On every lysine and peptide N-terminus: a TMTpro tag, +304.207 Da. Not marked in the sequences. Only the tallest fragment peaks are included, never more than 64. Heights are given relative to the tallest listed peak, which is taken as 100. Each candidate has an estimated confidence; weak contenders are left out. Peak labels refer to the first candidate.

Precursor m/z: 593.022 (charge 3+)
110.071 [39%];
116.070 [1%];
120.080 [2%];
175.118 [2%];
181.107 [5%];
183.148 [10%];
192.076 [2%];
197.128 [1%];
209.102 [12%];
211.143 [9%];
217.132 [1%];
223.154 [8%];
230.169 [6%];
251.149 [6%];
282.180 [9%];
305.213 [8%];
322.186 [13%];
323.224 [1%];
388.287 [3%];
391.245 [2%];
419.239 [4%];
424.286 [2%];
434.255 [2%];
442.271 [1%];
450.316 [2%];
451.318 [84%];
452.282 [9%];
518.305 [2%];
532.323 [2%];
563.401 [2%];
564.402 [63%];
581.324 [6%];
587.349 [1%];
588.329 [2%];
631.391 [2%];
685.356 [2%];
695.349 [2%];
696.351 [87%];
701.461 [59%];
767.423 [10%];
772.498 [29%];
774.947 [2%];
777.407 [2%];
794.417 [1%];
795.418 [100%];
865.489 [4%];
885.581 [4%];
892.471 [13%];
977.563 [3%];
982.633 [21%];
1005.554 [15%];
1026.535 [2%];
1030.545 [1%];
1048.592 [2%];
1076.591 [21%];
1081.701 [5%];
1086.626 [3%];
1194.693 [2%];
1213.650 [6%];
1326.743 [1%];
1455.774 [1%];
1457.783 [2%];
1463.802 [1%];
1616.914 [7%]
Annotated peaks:
451.318,y(1) +K
564.402,y(2) +I
701.461,y(3) +H
772.498,y(4) +A
885.581,y(5) +I
982.633,y(6) +P
1081.701,y(7) +V
452.282,b(1) +F
581.324,b(2) +E
696.351,b(3) +D
795.418,b(4) +V
892.471,b(5) +P
1005.554,b(6) +I
1076.591,b(7) +A
1213.650,b(8) +H
1326.743,b(9) +I
777.407,b(4)-18
424.286,a(1)
767.423,a(4)
977.563,a(6)
1048.592,a(7)
587.349,precursor-17^3
181.107,internal AH-28
183.148,internal PI-28
197.128,internal VP
209.102,internal AH
211.143,internal PI
223.154,internal HI-28
251.149,internal HI
282.180,internal PIA
322.186,internal IAH
419.239,internal PIAH
532.323,internal PIAHI
110.071,immonium H
120.080,immonium F
305.213,cleaved tag
Call: FEDVPIAHIK
Reliability: 99%
Other candidates: none
Formula: C71[13C]14H135N15[15N]4O21; Calculated mass: 1776.0431 Da; Bond coverage: 9 of 9; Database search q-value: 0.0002; Protein match: Small ribosomal subunit protein uS11m (Mrps11, Q9DCA2); Position in protein: 77-86; Species: Mus musculus; Residues the ladder does not order: none

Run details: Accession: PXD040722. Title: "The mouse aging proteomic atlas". Sample organism: Mus musculus. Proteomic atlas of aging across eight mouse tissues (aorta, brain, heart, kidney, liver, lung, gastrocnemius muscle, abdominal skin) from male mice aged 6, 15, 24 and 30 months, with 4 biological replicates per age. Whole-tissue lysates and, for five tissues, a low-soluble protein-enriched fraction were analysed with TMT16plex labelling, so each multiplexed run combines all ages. Sample details: strain: C57BL/6J; genotype: wild type; mixed in run: ages 6, 15, 24 and 30 months. Peptides were produced with trypsin as the protease. The peptides were measured on Orbitrap Fusion Lumos.